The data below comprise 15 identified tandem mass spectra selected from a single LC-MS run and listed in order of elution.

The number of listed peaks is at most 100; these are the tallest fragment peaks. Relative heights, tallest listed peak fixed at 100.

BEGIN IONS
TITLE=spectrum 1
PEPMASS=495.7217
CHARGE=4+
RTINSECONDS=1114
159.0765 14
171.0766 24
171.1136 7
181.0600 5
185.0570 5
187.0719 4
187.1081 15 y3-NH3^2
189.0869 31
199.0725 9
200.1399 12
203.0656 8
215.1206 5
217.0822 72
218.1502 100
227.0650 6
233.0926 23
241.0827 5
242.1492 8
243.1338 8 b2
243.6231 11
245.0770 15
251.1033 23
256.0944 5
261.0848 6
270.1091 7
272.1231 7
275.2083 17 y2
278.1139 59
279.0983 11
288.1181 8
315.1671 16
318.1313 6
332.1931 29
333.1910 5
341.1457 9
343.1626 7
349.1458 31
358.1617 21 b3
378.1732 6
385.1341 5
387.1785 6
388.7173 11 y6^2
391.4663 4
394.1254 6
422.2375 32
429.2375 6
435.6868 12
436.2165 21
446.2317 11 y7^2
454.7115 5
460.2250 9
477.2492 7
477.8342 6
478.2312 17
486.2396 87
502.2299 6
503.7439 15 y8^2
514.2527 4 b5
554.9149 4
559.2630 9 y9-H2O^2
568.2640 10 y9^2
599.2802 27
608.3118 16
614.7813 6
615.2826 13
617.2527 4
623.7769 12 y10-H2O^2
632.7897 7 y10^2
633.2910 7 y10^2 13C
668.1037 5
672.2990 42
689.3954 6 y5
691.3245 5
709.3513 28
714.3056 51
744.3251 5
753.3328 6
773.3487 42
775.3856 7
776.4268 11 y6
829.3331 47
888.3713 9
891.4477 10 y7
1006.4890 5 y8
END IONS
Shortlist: {"IEDVGSDEEDDSGK[+114.0429]DKK": "probable", "IEDVGSDEEDDSGKDK[+114.0429]K": "unlikely"}
Too few site-determining ions to place the modification firmly.
PTMs: a diglycine remnant of ubiquitin on K14
Calculated mass: 1978.8603 Da
Precursor mass error: -1.3 ppm
Matched intensity: 14%
Neutral mass: 1978.858 Da

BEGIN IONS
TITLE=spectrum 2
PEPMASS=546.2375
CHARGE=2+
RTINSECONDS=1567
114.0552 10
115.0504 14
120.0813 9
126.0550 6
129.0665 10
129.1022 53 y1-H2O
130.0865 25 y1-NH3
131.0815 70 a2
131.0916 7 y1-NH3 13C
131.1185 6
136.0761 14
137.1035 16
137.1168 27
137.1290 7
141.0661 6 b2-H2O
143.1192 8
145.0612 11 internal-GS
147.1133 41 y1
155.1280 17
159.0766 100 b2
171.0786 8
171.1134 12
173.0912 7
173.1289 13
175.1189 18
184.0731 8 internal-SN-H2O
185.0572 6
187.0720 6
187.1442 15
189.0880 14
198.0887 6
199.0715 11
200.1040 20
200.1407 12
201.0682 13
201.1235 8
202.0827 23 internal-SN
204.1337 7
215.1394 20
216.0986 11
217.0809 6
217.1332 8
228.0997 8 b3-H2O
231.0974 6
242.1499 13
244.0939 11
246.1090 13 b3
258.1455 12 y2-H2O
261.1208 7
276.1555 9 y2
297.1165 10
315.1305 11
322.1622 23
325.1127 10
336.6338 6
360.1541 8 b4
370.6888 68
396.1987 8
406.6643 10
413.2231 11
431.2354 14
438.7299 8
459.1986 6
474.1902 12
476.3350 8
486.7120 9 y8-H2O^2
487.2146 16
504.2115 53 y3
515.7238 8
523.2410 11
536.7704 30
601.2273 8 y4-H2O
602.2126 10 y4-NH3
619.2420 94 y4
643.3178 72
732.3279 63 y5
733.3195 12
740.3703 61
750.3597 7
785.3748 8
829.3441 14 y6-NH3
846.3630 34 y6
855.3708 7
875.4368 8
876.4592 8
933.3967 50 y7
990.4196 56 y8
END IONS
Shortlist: {"TGSNIDC[+125.0477]EK": "probable"}
Neutral mass: 1090.460 Da

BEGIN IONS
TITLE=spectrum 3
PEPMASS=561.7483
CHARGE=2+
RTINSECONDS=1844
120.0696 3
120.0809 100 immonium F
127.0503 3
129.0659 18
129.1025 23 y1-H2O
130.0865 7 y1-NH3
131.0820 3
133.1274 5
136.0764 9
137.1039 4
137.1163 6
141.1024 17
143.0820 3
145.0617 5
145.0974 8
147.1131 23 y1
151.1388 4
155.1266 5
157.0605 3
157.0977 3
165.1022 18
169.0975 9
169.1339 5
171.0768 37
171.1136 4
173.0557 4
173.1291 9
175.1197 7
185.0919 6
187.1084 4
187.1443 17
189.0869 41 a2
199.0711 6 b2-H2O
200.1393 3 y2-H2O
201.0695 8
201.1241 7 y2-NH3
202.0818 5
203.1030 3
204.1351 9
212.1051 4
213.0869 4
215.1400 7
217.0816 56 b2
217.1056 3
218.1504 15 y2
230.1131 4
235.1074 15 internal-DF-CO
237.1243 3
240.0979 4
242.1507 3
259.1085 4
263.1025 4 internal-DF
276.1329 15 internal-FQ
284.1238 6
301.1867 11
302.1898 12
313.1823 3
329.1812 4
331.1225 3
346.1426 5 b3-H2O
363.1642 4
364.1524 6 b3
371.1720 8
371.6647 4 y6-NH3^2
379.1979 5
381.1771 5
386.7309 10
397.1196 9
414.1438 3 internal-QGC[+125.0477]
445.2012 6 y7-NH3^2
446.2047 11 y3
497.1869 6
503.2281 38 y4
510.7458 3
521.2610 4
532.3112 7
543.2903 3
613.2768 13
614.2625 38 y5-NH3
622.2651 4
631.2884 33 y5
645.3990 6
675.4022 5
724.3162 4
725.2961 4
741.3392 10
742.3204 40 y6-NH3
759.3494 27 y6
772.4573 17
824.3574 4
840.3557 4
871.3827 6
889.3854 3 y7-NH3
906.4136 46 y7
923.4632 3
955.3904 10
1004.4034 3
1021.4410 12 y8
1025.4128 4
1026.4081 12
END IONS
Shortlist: {"TDFQQGC[+125.0477]AK": "probable"}
Neutral mass: 1121.482 Da

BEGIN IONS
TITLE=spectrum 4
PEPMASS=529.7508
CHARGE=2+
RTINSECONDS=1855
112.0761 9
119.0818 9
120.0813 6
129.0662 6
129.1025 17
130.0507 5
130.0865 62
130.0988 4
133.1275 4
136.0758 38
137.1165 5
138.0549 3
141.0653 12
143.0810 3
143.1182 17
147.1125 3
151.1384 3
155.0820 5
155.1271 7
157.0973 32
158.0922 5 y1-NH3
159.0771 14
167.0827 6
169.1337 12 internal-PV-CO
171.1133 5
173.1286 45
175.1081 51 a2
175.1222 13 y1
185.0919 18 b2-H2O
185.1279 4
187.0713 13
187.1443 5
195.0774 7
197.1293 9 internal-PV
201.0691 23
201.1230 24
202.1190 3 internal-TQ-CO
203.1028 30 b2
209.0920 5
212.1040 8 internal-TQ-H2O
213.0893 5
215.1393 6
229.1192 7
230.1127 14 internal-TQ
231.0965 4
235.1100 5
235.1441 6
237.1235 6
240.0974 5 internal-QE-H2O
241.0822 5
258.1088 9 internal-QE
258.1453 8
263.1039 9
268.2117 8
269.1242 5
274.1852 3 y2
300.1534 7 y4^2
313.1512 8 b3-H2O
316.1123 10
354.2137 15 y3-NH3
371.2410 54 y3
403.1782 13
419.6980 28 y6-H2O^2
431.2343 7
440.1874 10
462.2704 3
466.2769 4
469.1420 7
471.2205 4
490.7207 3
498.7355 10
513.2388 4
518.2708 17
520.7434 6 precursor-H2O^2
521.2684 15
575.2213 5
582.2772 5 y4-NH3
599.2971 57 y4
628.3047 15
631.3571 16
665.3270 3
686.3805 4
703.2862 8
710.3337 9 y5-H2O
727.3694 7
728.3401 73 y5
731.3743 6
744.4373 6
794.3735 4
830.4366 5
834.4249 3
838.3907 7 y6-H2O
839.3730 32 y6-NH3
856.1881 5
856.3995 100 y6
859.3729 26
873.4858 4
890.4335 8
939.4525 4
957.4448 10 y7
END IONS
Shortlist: {"TTQEC[+125.0477]PVR": "probable"}
Neutral mass: 1057.487 Da

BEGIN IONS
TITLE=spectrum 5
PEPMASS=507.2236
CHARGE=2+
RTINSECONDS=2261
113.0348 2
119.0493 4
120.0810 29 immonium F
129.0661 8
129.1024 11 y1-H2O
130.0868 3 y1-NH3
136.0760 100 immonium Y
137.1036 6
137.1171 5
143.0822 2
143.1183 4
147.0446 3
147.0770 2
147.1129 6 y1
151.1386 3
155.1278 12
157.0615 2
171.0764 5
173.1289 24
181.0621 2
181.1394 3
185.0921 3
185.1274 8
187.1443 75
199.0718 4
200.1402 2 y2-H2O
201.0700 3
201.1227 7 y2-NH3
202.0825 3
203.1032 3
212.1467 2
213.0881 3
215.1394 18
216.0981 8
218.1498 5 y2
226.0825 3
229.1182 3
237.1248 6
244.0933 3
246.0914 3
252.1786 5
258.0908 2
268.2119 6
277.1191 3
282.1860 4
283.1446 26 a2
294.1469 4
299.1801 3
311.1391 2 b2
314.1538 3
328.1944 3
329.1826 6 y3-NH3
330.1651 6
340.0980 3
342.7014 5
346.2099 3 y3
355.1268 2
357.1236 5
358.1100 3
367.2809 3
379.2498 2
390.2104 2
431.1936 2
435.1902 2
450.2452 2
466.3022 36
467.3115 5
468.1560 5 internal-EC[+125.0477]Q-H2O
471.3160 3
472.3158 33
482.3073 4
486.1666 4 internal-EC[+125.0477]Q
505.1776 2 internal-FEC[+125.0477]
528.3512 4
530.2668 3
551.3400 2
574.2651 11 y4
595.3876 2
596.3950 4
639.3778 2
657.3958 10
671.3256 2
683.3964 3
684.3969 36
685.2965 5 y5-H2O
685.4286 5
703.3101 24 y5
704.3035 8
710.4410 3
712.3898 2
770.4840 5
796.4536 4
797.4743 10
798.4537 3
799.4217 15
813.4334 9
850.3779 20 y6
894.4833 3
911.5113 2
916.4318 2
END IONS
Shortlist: {"YFEC[+125.0477]QAK": "probable"}
Neutral mass: 1012.433 Da

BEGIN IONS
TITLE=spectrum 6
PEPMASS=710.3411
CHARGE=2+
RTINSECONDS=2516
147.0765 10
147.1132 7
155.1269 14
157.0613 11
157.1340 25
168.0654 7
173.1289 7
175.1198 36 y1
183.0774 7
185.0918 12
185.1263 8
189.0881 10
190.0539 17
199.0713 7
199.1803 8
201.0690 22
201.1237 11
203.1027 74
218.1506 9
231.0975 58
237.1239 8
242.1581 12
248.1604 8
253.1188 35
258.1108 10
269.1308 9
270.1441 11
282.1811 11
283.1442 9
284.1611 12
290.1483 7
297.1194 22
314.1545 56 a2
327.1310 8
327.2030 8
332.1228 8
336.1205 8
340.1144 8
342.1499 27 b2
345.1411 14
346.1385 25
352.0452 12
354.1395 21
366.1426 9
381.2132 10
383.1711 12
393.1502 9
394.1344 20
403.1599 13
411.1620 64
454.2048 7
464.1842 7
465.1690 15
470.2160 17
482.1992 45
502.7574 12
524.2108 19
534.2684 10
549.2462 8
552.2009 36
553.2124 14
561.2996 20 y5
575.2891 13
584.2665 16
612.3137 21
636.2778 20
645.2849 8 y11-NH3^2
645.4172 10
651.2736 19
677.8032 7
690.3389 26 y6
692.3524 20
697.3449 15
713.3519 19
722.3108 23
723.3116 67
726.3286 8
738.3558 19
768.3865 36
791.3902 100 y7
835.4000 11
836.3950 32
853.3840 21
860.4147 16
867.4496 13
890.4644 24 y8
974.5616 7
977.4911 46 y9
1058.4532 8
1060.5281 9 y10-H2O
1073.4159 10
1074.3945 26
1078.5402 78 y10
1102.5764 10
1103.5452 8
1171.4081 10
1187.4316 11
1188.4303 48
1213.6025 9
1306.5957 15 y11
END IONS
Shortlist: {"LC[+125.0477]TSVTESEVAR": "probable"}
Neutral mass: 1418.668 Da

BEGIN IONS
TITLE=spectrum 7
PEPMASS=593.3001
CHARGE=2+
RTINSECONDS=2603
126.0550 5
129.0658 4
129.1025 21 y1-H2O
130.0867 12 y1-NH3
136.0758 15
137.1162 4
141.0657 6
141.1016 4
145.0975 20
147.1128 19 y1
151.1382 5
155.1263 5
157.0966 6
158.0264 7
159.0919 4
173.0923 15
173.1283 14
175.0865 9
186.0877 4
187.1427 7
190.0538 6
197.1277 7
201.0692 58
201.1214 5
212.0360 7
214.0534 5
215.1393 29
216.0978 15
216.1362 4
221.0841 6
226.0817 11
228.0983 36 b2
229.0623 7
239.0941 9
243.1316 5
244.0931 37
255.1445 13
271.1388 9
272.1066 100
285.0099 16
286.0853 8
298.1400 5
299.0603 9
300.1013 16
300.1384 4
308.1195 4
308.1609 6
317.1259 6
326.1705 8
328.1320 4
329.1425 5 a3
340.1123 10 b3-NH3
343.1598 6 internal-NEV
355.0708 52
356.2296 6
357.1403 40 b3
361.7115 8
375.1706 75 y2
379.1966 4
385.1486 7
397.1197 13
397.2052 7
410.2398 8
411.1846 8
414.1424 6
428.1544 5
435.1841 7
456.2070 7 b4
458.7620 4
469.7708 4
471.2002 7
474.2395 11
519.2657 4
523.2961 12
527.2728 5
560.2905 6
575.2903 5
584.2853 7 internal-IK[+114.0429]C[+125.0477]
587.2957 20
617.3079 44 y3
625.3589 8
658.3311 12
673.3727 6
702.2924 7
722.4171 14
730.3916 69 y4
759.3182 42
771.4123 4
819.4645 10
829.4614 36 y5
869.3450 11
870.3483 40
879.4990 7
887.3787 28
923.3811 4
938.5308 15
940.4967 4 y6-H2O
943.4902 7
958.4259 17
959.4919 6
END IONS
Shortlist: {"[+42.0106]-ANEVIK[+114.0429]C[+125.0477]K": "probable"}
Neutral mass: 1184.586 Da

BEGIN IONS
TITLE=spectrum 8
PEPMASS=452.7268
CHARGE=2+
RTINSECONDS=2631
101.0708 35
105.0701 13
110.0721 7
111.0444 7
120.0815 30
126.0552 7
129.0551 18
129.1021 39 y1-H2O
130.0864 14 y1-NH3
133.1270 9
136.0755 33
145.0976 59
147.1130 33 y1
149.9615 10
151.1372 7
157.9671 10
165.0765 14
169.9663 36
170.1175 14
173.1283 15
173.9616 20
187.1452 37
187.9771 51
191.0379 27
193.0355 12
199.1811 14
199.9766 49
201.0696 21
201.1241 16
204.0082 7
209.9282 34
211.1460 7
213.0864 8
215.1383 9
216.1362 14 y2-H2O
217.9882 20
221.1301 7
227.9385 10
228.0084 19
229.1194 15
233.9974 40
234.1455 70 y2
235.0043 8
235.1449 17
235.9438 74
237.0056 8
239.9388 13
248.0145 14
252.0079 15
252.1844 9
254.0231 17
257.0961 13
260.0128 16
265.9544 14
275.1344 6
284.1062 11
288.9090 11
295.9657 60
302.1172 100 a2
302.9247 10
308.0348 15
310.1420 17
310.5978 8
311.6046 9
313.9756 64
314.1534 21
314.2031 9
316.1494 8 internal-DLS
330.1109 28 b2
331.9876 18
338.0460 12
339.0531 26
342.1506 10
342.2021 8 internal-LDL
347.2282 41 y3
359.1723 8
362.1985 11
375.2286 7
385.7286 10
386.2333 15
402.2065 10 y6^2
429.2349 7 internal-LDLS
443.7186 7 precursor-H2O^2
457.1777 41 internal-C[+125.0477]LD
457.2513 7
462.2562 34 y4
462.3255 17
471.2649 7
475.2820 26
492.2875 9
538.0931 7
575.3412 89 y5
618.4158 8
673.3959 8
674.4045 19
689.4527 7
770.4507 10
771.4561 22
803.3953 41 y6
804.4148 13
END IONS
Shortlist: {"TC[+125.0477]LDLSK": "probable"}
Neutral mass: 903.439 Da

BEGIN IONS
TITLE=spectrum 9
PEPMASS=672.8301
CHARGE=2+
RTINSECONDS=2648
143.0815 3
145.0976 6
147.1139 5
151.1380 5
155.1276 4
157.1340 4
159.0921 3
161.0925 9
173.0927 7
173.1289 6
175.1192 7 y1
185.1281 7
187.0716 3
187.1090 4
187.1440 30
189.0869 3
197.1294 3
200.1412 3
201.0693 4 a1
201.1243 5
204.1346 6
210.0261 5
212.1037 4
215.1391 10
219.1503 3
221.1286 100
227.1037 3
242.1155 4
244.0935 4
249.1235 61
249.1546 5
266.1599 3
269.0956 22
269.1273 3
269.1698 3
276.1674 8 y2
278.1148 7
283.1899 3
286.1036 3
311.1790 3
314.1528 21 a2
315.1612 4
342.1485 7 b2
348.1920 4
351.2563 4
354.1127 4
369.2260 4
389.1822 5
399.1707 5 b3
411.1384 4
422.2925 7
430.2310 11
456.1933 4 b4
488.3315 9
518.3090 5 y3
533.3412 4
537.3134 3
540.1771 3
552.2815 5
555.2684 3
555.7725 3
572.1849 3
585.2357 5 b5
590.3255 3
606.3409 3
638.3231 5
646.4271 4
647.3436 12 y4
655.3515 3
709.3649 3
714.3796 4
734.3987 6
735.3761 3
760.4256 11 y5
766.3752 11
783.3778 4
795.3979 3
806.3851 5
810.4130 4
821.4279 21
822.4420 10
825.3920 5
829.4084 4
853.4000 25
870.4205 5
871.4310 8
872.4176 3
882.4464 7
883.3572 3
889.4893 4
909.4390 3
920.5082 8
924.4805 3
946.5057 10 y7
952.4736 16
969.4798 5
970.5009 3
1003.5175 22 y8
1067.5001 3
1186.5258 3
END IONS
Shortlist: {"C[+125.0477]IGGEIEK[+114.0429]TR": "probable"}
Neutral mass: 1343.646 Da

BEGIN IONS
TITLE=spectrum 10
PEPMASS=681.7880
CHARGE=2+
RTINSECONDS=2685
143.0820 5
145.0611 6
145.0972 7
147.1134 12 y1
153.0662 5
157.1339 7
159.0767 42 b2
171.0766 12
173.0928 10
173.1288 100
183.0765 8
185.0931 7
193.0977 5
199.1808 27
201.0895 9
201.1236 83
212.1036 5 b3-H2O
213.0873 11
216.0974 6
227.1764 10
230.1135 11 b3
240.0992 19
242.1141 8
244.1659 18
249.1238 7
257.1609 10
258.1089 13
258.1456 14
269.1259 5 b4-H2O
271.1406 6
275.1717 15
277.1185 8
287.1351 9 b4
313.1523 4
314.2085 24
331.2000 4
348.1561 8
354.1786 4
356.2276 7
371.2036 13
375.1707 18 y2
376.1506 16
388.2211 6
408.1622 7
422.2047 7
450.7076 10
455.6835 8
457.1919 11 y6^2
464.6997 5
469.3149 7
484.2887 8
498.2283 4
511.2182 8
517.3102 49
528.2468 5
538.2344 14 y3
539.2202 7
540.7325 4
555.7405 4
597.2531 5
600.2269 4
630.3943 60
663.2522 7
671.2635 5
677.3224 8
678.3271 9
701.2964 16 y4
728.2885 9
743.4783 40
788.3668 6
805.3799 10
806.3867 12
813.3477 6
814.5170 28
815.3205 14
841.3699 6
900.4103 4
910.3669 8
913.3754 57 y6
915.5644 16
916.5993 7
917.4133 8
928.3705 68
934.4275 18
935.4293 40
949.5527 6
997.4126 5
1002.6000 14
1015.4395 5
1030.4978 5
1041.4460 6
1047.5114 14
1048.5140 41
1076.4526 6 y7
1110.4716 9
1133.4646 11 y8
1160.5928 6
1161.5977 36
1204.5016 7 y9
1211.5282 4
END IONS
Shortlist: {"SAAGYPDYYC[+125.0477]K": "probable"}
Neutral mass: 1361.561 Da

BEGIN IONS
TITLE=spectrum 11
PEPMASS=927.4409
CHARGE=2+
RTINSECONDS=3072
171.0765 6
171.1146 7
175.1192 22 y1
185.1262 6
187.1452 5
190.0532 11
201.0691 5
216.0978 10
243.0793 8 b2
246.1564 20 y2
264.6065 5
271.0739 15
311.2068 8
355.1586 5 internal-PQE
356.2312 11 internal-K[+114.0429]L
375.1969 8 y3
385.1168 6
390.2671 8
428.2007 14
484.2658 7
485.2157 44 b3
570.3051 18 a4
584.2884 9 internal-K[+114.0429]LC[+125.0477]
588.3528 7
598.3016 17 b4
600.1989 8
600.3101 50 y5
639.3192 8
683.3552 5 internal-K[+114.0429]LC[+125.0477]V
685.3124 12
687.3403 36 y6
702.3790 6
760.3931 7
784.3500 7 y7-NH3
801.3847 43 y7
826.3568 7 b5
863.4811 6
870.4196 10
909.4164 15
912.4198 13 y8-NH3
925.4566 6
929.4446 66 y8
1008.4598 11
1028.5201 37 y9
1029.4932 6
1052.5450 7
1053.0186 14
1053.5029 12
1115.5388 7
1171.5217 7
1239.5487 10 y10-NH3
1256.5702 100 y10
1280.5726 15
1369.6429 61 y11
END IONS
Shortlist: {"[-17.0265]-QMK[+114.0429]LC[+125.0477]VQNSPQEAR": "probable"}
Neutral mass: 1852.867 Da

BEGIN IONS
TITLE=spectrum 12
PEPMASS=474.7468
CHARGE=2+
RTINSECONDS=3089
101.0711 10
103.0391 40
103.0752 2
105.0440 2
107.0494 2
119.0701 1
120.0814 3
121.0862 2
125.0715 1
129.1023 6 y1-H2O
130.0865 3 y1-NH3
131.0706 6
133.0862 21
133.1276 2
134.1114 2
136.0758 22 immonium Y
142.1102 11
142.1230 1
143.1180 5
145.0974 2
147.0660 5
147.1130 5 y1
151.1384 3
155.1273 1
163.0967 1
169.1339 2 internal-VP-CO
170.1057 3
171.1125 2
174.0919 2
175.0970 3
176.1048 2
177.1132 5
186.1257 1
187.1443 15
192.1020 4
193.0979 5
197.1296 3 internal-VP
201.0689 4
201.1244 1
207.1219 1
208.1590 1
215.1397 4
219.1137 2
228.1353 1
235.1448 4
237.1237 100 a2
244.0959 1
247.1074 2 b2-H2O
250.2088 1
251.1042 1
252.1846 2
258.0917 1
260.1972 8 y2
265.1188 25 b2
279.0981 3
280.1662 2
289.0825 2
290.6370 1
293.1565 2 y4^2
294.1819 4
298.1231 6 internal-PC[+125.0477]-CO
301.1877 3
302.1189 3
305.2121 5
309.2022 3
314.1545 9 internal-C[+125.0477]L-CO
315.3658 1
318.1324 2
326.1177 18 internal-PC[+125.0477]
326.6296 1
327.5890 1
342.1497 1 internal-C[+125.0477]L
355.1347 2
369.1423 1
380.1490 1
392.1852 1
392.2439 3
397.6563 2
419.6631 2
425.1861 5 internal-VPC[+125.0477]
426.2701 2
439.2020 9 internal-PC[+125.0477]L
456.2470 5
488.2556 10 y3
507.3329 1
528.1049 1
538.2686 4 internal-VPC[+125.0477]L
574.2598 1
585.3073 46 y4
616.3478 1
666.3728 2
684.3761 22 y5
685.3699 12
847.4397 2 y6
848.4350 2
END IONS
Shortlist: {"TYVPC[+125.0477]LK": "probable"}
Neutral mass: 947.479 Da

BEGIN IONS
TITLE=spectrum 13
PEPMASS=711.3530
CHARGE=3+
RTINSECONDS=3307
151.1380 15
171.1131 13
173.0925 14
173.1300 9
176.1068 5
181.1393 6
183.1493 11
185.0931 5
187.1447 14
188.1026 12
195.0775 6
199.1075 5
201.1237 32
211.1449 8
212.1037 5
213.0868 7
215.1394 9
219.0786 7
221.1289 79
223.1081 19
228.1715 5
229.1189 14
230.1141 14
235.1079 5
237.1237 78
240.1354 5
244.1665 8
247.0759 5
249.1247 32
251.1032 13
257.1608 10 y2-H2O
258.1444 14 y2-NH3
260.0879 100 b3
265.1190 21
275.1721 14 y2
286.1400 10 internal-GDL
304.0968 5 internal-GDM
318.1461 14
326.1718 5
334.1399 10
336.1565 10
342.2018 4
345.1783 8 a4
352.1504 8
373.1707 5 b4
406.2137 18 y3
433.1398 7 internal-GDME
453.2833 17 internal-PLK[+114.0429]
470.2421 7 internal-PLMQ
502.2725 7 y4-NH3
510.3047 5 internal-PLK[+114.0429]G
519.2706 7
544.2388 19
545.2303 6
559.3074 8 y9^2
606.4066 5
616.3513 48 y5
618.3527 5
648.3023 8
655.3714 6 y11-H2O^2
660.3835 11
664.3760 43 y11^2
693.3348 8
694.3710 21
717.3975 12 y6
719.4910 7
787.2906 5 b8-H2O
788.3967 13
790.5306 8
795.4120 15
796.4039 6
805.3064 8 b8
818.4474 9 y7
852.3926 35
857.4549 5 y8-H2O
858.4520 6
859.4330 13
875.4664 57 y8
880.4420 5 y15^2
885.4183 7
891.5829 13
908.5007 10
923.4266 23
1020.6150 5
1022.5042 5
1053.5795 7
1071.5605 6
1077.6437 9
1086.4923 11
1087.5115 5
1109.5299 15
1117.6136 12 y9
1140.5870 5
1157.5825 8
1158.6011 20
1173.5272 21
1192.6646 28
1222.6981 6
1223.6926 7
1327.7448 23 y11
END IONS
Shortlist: {"SGDLGDMEPLK[+114.0429]GTTPLMQK": "confident"}
PTMs: a diglycine remnant of ubiquitin on K11
Calculated mass: 2131.0289 Da
Precursor mass error: +3.9 ppm
Matched intensity: 33%
Neutral mass: 2131.037 Da
Likely co-fragmented peptide: TFSYAGFEM[+15.9949]QPK, 2+, precursor 711.32. Ions: y2 244.17, b2 249.12, b3 336.16, y5 648.30, y7 852.39, y8 923.43, y9 1086.49, y10 1173.53

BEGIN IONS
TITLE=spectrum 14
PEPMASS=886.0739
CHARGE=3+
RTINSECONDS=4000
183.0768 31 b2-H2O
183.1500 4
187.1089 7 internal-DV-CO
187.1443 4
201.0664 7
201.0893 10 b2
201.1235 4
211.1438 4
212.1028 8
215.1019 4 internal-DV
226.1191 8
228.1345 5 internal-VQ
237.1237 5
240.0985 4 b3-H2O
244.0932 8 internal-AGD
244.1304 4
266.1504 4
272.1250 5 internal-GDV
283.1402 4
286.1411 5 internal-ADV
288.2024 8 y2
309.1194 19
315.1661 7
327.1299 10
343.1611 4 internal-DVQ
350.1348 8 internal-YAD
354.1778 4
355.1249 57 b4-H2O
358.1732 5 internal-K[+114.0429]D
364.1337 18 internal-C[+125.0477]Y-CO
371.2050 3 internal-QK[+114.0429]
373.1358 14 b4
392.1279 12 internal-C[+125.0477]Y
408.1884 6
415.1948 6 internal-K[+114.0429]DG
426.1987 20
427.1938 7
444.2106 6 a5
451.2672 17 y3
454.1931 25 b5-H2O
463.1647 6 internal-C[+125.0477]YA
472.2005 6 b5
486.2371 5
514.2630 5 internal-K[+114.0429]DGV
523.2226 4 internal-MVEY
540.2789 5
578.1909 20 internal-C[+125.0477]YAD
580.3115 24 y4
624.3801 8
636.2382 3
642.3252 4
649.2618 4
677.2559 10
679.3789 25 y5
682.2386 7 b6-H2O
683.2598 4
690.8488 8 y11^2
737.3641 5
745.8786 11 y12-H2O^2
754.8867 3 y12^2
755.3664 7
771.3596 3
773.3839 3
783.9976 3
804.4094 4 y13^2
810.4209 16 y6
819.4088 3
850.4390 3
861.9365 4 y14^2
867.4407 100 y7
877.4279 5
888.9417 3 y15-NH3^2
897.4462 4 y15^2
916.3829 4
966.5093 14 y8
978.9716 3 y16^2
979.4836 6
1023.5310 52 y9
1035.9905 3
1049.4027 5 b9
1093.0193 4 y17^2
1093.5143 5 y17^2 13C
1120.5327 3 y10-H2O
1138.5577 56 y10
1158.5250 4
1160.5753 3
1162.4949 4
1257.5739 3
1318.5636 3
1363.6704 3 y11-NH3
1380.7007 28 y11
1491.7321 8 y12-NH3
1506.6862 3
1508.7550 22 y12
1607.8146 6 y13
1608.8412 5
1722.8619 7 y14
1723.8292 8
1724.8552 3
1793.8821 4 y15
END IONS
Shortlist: {"EAGDVC[+125.0477]YADVQK[+114.0429]DGVGMVEYLR": "probable"}
Neutral mass: 2655.200 Da

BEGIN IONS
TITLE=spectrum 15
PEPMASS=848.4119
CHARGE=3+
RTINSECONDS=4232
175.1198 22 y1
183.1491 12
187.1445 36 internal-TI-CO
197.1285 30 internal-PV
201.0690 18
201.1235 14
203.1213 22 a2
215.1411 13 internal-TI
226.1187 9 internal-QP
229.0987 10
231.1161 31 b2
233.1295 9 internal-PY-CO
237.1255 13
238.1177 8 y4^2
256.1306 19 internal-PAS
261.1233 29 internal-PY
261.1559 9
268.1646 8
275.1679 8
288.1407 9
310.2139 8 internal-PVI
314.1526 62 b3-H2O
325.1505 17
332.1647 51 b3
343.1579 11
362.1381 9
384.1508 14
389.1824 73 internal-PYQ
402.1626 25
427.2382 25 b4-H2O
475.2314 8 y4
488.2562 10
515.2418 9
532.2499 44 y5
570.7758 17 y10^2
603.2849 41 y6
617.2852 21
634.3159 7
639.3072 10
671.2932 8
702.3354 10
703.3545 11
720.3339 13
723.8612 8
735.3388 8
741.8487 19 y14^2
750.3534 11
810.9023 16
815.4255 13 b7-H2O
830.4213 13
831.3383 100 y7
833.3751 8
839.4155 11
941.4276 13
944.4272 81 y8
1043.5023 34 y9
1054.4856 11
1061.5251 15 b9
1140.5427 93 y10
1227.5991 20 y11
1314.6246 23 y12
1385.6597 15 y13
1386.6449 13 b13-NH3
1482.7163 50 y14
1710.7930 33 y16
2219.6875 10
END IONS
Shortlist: {"VMTIPYQPMPASSPVIC[+125.0477]AGGQDR": "probable"}
Neutral mass: 2542.214 Da

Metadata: The sample originates from Homo sapiens. The study asks how cells tolerate RNA damage caused by the chemotherapeutic nucleoside analogue azacytidine, and identifies RNF25 as a resistance factor and GCN1/GCN2 as mediators of the integrated stress response. Triple-SILAC-labelled HAP1 cells of different genotypes (control AAVS, RNF25, GCN1 or GCN2 knockout) were treated with cytidine or azacytidine for 4 hours. Labels were pooled, and ubiquitylome (diGly) and phosphoproteome enrichments were analysed. The sample: strain: HAP1; material: cells; dose: 5 µM; time: 4 hours; extract: diGly (ubiquitin remnant) peptide enrichment. Enzyme: trypsin. Which instrument and fragmentation? Q Exactive Plus and HCD.